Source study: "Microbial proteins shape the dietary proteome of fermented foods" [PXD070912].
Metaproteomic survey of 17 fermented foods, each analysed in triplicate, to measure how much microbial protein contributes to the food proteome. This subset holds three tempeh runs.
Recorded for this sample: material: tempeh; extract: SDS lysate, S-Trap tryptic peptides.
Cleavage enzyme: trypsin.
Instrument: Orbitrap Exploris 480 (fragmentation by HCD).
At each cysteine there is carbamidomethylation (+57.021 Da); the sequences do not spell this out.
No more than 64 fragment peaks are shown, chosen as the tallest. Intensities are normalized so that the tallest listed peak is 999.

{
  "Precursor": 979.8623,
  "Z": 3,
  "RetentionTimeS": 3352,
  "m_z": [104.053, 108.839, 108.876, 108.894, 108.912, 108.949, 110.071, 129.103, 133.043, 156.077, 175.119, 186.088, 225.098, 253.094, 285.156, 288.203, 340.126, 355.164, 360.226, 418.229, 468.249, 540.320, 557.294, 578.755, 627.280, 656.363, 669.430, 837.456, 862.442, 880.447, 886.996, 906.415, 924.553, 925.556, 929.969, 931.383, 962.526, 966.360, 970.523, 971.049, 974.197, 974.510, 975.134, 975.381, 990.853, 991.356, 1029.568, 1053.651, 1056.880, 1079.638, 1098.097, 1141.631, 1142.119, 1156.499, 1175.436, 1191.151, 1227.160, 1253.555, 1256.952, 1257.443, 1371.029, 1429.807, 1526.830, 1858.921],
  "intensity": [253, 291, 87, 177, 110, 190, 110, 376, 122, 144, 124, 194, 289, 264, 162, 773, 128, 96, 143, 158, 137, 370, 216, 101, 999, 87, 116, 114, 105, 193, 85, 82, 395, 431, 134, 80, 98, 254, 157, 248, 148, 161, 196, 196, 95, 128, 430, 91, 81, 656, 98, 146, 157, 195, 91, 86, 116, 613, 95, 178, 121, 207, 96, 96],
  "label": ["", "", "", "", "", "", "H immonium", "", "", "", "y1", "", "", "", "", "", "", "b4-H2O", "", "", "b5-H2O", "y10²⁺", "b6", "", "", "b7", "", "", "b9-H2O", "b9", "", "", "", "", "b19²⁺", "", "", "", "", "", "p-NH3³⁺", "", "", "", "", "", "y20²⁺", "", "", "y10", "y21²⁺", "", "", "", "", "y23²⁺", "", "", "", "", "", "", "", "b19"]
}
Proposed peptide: [Acetyl]-SGVSLAVSHPPASVGEQNVPQAGTKPKPR, 60%
Observed mass: 2936.565 Da